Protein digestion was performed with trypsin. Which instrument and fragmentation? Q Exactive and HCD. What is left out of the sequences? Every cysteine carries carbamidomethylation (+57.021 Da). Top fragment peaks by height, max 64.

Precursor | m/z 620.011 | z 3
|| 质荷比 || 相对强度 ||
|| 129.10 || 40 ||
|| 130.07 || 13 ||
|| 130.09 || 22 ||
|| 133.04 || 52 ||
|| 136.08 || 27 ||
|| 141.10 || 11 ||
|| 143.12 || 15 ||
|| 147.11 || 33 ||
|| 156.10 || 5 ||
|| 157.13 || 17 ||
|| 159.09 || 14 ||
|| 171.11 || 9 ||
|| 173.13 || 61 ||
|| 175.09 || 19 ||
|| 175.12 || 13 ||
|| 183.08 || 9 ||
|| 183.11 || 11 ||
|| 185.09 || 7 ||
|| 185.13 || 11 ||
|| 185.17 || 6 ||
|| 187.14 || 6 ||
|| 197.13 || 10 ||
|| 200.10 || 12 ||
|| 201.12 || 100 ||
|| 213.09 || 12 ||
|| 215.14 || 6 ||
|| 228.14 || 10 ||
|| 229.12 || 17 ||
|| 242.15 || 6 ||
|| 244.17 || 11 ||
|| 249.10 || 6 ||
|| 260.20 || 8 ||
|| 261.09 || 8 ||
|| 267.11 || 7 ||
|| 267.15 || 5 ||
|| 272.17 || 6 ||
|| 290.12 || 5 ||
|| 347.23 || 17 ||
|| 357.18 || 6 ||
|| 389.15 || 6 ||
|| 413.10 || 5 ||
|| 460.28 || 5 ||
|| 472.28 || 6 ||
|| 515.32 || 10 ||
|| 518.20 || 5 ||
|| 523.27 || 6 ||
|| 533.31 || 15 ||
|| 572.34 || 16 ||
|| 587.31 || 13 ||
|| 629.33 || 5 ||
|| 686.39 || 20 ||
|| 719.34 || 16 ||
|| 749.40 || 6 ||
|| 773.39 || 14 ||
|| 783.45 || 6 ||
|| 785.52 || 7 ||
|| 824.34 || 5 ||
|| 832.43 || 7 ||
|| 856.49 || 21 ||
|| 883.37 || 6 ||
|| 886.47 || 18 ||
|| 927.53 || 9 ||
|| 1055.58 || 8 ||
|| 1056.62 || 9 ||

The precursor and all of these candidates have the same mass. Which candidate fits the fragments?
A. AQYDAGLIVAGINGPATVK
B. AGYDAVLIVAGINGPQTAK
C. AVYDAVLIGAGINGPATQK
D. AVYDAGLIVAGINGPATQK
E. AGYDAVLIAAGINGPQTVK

Choice A, AQYDAGLIVAGINGPATVK. The number of matched b and y ions is 10 for A, 2 for B, 2 for C, 3 for D and 5 for E.

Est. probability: 99%
Peak labels: 129.10 y1-H2O, 130.09 y1-NH3, 136.08 imm Y, 147.11 y1, 183.08 b2-NH3, 200.10 b2, 201.12 y4-NH3^2, 228.14 int. VAG, 242.15 int. AGL, 347.23 y3, 357.18 int. DAGL, 515.32 y5, 572.34 y6, 686.39 y7, 719.34 b7, 832.43 b8, 856.49 y9, 927.53 y10